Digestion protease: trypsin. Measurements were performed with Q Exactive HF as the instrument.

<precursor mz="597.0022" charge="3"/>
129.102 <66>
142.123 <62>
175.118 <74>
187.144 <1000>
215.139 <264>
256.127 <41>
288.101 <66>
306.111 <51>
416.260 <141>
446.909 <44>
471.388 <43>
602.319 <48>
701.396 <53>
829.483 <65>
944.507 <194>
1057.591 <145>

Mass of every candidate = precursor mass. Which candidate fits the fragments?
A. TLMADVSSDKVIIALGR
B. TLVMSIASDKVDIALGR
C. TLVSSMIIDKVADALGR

C, peptide TLVSSMIIDKVADALGR. How many b and y ions match? 3 for A, 3 for B and 8 for C.

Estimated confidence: 99%
Peak identities: y1 = 175.118, a2 = 187.144, b2 = 215.139, int SSM-H2O = 288.101, int SSM = 306.111, y4 = 416.260, y6 = 602.319, y7 = 701.396, y8 = 829.483, y9 = 944.507, y10 = 1057.591